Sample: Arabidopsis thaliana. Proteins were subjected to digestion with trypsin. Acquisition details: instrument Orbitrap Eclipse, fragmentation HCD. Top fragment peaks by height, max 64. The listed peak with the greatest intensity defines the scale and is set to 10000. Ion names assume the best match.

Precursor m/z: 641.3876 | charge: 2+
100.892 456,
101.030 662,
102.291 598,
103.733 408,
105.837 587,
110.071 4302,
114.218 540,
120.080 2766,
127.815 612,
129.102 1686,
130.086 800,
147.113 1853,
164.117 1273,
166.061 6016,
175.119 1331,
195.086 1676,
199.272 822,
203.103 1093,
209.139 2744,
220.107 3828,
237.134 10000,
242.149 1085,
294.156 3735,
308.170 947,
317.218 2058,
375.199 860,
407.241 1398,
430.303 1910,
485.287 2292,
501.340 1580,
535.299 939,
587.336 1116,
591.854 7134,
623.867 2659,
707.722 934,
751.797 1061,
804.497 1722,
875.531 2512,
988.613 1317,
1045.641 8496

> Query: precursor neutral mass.
(m/z − 1.00728) × 2 = 1280.761 Da.

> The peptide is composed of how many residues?
The peptide is 13 residues long.

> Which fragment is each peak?
147.113 is y_1 +K, 317.218 is y_3 +GL, 430.303 is y_4 +L, 501.340 is y_5 +A, 804.497 is y_8 +GVF, 875.531 is y_9 +A, 988.613 is y_10 +L, 1045.641 is y_11 +G, 591.854 is y_12²⁺ +H, 237.134 is b_2 +VH, 294.156 is b_3 +G, 407.241 is b_4 +L, 535.299 is b_6 +AG, 129.102 is y_1-H2O, 130.086 is y_1-NH3, 209.139 is a_2, 195.086 is int. HG, 242.149 is int. GLA, 308.170 is int. HGL, 375.199 is int. AGVF, 110.071 is immonium H, 120.080 is immonium F

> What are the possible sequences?
VHGLAGVFALGLK
Estimated confidence: 0.99

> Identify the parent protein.
Glycine dehydrogenase (decarboxylating) 2, mitochondrial (GLDP2, O80988), residues 437 to 449; number of other genes with the same peptide: 4.

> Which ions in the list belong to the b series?
b2, b3, b4 and b6.

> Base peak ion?
m/z 237.134 = b_2; the first 2 residues (VH), charge 1+.